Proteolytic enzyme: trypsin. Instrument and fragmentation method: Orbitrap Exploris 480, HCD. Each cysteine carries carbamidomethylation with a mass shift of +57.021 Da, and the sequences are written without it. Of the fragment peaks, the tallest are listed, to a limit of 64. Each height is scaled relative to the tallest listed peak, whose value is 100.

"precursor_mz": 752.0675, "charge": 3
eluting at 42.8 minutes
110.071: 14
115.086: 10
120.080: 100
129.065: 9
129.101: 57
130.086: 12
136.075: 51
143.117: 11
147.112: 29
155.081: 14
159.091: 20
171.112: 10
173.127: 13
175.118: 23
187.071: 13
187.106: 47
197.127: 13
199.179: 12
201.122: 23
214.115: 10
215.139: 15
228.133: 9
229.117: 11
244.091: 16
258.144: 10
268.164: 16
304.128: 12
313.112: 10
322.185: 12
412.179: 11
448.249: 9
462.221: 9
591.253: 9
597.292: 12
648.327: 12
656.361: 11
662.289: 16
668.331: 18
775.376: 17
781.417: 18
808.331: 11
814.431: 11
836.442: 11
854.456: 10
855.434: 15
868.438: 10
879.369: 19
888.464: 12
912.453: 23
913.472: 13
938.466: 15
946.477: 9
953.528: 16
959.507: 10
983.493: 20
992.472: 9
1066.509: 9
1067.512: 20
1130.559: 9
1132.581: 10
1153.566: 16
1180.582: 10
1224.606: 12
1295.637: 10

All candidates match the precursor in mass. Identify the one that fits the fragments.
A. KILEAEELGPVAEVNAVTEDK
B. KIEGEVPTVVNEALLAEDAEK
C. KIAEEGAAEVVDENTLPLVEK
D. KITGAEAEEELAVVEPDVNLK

B
Match counts for b and y ions: 1 for A, 10 for B, 1 for C and 2 for D.

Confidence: almost certain
Labelled peaks: y1-H2O at 129.101, y1 at 147.112, y7 at 775.376, b9 at 953.528, y6 at 662.289, y1-NH3 at 130.086, y8 at 888.464, b6 at 656.361, b8-H2O at 836.442, b8 at 854.456, y2-H2O at 258.144, y9 at 959.507, y4 at 462.221, y5 at 591.253